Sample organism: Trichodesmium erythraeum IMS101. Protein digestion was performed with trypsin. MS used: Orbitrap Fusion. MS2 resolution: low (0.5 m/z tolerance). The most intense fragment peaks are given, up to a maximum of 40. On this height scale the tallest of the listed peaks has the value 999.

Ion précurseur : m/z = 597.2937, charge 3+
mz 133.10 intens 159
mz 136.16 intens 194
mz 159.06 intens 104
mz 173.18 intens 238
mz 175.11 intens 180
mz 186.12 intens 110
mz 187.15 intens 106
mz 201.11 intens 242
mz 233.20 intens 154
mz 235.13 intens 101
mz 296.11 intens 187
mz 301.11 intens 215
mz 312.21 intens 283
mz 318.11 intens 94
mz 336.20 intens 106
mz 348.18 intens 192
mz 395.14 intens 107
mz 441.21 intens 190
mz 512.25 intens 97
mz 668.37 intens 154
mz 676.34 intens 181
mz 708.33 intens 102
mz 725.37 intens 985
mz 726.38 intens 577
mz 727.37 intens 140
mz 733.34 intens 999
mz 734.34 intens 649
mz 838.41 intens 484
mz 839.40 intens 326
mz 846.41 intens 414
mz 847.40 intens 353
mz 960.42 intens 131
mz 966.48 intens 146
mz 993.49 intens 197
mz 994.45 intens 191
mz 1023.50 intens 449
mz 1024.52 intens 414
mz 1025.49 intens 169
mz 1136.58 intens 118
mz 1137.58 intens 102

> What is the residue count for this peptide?
Residue count: 16.

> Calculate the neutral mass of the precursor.
Take the m/z, subtract 1.00728, multiply what remains by 3, and you get 1788.859 Da.

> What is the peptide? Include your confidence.
ASC[Carbamidomethyl]YATLGQIGNIEHR
ID confidence: 0.99

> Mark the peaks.
imm Y 136.16; b2 159.06; y1 175.11; b3-H2O 301.11; y2 312.21; y3 441.21; y9++ 512.25; y5 668.37; y6-NH3 708.33; y6 725.37; y6 isotope 726.38; y7 838.41; y7 isotope 839.40; y8 966.48; y9 1023.50; y10 1136.58; y10 isotope 1137.58

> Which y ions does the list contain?
y1, y2, y3, y5, y6, y7, y8, y9 and y10.

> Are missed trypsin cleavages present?
None were missed.